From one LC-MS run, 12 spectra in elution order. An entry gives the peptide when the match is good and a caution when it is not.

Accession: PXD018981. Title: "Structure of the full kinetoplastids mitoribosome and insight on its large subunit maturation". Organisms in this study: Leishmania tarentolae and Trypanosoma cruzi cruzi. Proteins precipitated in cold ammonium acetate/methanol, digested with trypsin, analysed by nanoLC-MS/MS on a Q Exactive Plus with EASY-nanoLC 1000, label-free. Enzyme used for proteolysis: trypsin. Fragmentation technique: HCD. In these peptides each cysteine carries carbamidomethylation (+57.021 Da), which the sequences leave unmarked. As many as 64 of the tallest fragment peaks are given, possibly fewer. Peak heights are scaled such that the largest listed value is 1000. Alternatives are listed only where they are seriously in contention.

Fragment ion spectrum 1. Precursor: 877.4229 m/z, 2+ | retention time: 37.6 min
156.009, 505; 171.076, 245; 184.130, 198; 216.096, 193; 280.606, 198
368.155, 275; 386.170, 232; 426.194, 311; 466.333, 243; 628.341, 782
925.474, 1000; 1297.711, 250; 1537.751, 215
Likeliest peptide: GASTSPAEQPAEPAGQQK
How sure: weak, 60%
Marked peaks:
- 216.096: b3
- 386.170: b5-H2O
- 628.341: y6
- 925.474: y9

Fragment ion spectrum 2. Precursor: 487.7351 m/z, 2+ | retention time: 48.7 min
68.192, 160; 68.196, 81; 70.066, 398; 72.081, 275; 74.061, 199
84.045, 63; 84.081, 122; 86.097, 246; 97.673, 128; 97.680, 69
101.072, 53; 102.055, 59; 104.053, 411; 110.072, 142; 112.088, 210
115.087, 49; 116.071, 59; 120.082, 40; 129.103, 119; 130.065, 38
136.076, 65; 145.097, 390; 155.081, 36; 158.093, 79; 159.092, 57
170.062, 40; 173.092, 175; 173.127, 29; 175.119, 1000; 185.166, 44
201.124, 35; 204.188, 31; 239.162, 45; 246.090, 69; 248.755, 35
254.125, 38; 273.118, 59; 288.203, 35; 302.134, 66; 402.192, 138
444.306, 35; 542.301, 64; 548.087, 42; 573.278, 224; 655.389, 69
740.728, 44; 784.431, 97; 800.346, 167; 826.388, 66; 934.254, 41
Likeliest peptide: no peptide assigned

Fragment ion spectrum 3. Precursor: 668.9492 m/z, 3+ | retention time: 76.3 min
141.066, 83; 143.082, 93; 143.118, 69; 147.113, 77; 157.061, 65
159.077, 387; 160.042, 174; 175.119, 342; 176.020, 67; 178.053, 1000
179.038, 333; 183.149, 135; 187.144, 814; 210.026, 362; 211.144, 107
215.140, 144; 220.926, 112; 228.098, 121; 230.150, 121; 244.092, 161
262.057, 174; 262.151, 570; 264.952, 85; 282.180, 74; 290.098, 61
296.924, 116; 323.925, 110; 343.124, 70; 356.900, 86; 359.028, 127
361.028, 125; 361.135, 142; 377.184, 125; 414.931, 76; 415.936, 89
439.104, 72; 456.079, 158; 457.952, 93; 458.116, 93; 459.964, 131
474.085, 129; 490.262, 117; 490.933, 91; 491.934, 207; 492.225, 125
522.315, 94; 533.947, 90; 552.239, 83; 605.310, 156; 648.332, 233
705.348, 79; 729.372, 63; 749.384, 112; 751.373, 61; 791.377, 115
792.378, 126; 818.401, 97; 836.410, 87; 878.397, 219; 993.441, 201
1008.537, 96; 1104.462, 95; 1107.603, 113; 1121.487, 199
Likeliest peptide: unassigned

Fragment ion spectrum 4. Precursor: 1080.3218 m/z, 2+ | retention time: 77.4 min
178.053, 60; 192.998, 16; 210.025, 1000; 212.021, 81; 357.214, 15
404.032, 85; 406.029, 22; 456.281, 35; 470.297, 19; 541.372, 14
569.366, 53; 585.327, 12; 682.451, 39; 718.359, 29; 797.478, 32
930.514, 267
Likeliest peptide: unassigned

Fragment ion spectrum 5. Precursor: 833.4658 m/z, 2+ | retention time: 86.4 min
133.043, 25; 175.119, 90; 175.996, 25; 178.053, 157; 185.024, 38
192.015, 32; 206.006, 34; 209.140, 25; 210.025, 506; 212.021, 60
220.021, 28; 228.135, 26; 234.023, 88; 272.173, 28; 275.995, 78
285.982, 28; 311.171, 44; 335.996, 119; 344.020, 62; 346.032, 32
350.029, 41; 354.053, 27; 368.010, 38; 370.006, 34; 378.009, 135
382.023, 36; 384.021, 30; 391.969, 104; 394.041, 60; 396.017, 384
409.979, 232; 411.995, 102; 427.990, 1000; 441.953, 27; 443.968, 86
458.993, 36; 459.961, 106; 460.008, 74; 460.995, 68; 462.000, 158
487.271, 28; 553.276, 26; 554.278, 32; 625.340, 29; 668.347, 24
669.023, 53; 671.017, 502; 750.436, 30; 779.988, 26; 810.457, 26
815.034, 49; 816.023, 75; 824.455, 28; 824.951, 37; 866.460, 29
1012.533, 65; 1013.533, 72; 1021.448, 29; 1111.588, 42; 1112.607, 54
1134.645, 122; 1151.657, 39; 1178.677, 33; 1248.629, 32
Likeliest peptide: none found

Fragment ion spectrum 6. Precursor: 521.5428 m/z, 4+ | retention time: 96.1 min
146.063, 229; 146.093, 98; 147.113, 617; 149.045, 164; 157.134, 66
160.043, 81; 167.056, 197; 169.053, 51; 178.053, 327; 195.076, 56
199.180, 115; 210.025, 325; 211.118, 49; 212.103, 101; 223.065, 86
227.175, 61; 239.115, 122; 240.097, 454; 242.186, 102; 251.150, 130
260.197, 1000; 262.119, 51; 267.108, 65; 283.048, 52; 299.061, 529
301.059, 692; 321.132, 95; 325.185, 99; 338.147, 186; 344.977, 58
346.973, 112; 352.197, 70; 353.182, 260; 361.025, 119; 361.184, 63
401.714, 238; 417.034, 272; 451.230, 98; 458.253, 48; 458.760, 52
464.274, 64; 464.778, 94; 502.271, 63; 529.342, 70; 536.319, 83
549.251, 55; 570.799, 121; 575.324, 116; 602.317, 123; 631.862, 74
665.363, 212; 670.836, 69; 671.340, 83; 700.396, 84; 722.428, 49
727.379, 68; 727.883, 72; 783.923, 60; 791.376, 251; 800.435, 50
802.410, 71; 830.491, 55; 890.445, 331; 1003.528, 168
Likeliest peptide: QQLLAEHLVGDRPHLDIK selected as M+1
How sure: strong, 90%
PTMs: none
Marked peaks:
- 147.113: y1
- 239.115: b2-H2O
- 240.097: b2-NH3
- 242.186: y2-H2O
- 260.197: y2
- 338.147: internal AEH
- 352.197: b3-H2O
- 353.182: b3-NH3
- 401.714: b7-H2O++
- 451.230: internal LAEH
- 458.253: b8-H2O++
- 458.760: b8-H2O++ iso1
- 536.319: b5-H2O
- 575.324: y10++
- 631.862: y11++
- 665.363: b6-H2O
- 700.396: y12++
- 722.428: y6
- 800.435: y14++

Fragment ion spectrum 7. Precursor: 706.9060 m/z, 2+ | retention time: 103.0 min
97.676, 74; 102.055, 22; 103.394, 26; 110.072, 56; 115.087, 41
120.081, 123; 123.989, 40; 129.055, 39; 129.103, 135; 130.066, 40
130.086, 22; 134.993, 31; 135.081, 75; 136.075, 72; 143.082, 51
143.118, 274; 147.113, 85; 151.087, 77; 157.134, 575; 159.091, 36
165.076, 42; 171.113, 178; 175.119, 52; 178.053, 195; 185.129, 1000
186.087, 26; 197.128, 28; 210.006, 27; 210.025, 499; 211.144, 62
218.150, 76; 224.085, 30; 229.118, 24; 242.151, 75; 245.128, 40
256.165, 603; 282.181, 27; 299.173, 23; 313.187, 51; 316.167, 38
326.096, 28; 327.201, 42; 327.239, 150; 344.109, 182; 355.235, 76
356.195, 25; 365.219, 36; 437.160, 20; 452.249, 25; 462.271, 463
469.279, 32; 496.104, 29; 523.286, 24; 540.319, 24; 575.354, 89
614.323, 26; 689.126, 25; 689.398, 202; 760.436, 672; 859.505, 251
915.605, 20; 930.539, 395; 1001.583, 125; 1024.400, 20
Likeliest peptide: unknown

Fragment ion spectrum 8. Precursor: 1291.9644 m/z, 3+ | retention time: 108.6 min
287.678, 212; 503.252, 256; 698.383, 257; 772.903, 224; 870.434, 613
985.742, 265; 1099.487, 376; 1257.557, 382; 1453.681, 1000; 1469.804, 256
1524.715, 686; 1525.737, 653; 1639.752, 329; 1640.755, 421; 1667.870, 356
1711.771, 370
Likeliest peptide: unassigned

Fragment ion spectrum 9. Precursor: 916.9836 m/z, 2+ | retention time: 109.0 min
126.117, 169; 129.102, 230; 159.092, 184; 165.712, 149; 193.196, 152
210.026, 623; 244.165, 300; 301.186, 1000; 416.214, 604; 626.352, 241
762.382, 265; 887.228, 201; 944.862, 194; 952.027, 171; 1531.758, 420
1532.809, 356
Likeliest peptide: no reliable match

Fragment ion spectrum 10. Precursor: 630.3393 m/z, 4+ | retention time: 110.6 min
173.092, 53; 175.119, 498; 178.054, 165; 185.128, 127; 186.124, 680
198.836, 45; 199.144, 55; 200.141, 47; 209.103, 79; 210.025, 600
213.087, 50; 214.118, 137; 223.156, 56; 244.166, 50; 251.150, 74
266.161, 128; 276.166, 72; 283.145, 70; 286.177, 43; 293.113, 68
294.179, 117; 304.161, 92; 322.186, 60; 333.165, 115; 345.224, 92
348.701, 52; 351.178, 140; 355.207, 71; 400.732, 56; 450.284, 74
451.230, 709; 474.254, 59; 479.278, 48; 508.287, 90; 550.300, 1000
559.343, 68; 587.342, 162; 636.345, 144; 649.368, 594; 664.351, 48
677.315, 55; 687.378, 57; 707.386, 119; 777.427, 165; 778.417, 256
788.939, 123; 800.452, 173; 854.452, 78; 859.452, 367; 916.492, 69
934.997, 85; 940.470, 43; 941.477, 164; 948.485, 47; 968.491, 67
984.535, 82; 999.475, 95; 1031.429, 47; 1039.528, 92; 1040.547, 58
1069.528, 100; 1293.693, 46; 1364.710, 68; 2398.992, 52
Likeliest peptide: no confident match

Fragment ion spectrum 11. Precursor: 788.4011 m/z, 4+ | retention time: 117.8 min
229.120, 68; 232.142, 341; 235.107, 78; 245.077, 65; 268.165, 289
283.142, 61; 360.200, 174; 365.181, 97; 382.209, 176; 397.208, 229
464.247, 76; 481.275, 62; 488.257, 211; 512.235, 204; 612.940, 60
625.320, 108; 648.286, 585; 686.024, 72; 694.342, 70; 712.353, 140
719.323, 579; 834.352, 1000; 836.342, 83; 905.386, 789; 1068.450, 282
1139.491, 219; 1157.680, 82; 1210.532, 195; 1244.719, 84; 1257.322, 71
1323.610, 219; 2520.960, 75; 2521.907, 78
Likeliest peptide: no reliable match
Some peaks fit a peptide that may have been co-isolated: VNPAVEDLSPAQQHKLVLAAYADACQQGR, 4+, precursor 788.15. Ions: y2 232.142, y3 360.200, b4 382.209, b5 481.275, y4 488.257, y5 648.286, y6 719.323, y7 834.352, y8 905.386, y9 1068.450, y10 1139.491, y11 1210.532, y12 1323.610

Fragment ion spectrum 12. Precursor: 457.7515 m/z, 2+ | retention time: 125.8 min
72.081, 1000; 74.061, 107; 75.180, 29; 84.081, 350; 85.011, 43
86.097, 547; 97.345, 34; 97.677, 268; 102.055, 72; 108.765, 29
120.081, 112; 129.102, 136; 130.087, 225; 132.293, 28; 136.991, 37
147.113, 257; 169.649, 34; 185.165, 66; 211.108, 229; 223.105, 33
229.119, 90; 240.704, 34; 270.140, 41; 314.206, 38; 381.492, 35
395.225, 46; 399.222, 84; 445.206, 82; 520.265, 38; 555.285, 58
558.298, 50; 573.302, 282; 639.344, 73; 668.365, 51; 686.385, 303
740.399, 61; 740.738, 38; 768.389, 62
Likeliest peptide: EVKQGPEK
How sure: moderate, 65%
Other candidates: EVLTSHTK [very weak, 10%]
Marked peaks (first sequence):
- 72.081: imm(V)
- 84.081: imm(K-NH3)
- 102.055: a1
- 129.102: y1-H2O
- 130.087: y1-NH3
- 147.113: y1
- 211.108: b2-H2O
- 229.119: b2
- 639.344: b6
- 686.385: y6
- 740.399: a7
- 768.389: b7